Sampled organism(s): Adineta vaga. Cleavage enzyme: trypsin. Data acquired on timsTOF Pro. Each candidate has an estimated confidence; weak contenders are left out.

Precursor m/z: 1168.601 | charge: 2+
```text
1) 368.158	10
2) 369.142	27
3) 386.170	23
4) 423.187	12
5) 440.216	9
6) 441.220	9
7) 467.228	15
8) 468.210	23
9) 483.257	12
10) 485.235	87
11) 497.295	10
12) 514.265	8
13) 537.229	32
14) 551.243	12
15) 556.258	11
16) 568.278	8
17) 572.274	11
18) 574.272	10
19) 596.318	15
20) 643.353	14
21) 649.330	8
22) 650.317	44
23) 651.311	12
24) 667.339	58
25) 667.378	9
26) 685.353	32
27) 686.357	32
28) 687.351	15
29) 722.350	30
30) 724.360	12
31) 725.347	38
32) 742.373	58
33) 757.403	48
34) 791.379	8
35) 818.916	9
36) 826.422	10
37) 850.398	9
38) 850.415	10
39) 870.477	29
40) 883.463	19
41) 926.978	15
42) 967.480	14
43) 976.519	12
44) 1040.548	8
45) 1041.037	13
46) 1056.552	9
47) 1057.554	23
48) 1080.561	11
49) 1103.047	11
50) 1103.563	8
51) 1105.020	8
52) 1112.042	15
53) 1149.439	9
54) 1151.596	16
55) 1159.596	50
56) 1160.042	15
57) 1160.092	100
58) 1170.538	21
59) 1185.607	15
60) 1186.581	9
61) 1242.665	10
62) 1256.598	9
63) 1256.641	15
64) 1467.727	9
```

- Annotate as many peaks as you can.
  b3-H2O	368.158
b3-NH3	369.142
b3	386.170
b4-H2O	467.228
b4-NH3	468.210
b4	485.235
b5	572.274
y6	643.353
b6-H2O	667.339
b6	685.353
b7-H2O	724.360
b7-NH3	725.347
b7	742.373
y7	757.403
y16++	826.422
y8	870.477
b9	967.480
y10	1056.552
b10	1080.561
b21++	1103.047
b11	1151.596
parent-H2O++	1159.596
parent-NH3++	1160.092
y11	1185.607
y12	1256.641

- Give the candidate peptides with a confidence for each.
  QEQVSLGPQIAEGELNFGVAHI, probability 0.99